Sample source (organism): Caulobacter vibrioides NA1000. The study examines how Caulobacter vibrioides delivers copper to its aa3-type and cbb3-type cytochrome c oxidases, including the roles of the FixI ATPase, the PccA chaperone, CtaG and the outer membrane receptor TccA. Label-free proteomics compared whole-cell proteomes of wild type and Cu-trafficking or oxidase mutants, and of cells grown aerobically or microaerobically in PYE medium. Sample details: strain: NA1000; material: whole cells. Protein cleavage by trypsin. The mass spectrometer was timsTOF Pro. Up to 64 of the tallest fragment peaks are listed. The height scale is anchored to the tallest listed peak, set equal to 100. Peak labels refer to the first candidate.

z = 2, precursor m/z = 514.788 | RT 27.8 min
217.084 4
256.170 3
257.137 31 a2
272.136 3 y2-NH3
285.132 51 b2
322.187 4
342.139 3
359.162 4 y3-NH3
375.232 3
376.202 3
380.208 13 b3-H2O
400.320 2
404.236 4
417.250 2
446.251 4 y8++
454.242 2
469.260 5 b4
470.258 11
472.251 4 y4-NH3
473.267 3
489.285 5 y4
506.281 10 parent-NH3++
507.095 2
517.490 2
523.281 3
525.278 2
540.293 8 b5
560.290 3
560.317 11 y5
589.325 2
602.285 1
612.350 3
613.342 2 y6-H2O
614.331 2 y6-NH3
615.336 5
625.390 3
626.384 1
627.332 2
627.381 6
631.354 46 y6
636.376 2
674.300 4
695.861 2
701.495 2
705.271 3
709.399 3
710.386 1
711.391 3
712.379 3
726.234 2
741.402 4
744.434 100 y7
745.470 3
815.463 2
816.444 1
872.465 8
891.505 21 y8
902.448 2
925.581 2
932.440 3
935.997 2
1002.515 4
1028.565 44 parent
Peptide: HFLAALSNR
Match probability: 99%
Mods: none; Calculated monoisotopic mass: 1027.5563 Da; Cleavages seen: 5 of 8; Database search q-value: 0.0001; Taxon: Caulobacter vibrioides; Neutral mass: 1027.561 Da